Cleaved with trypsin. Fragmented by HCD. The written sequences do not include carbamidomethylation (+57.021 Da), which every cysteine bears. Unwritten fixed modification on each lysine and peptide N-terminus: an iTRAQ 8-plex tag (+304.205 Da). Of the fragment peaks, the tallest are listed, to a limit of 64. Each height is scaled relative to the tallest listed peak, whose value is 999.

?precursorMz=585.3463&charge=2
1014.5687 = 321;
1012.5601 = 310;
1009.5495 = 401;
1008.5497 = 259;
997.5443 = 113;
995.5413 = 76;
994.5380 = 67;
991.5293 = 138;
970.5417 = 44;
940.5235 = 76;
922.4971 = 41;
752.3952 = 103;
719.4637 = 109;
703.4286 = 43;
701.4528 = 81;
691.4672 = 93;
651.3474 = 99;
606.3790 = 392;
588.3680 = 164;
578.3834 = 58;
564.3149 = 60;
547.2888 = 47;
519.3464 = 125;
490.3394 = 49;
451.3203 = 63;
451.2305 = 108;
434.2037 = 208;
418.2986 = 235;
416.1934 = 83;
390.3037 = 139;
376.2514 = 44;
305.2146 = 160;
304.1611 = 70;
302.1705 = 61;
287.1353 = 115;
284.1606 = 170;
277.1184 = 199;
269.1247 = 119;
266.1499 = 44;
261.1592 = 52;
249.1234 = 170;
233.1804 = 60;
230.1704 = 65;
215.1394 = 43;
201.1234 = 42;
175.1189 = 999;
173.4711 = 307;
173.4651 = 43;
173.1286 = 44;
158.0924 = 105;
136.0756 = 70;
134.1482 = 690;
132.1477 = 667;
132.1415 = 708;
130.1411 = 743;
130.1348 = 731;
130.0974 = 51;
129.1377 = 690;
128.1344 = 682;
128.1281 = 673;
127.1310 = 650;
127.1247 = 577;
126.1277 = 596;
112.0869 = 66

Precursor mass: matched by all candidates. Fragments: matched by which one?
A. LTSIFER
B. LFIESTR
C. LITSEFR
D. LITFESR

The answer is A, LTSIFER.

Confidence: near certain
Peak identities: {"112.0869": "immonium R-NH3", "158.0924": "y_1-NH3", "175.1189": "y_1", "284.1606": "int TSI-H2O", "287.1353": "y_2-NH3", "302.1705": "int TSI", "304.1611": "y_2", "305.2146": "cleaved tag", "390.3037": "a_1", "418.2986": "b_1", "434.2037": "y_3-NH3", "451.2305": "y_3", "519.3464": "b_2", "547.2888": "y_4-NH3", "564.3149": "y_4", "578.3834": "a_3", "588.3680": "b_3-H2O", "606.3790": "b_3", "651.3474": "y_5", "691.4672": "a_4", "701.4528": "b_4-H2O", "719.4637": "b_4", "752.3952": "y_6"}